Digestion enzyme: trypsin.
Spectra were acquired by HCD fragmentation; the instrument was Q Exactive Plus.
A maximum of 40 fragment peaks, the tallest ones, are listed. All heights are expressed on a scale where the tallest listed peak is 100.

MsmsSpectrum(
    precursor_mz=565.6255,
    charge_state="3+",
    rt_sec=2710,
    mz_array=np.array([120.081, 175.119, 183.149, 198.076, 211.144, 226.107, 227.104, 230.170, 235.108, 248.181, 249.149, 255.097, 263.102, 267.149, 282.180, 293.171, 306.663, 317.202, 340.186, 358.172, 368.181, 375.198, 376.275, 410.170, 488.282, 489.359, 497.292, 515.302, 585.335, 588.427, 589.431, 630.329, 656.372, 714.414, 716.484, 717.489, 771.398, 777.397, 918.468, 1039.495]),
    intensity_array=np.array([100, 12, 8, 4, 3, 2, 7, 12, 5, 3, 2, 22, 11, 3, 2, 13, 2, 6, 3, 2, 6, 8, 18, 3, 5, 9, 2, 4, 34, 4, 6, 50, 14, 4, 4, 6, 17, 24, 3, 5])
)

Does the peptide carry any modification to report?
Yes. To report: a TMT 6/10/11-plex tag on the N-terminus.

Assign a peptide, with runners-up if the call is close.
1. [TMT6plex]-SPTDFFDAPIAER | near certain, 99%

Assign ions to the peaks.
mz,ion
120.08,imm F
175.12,y1
183.15,int. PI-CO
211.14,int. PI
230.17,whole tag
235.11,int. DF-CO
263.10,int. DF
282.18,int. API
293.17,y5++
317.20,b1
358.17,y3-NH3
375.20,y3
410.17,int. DFF
488.28,y4
497.29,b3-H2O
515.30,b3
585.34,y5
630.33,b4
656.37,y6
771.40,y7
777.40,b5
918.47,y8
1039.50,b7

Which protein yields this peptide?
histidine kinase (E8L03_20030, A0ABX6NLE9), residues 205 to 217 (other genes whose proteins hold it: 1).

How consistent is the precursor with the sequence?
The calculated value is m/z 565.6244, and the resulting error is +1.9 ppm.

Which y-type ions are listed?
y1, y3, y4, y5, y6, y7 and y8.

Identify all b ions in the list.
b1, b3, b4, b5 and b7.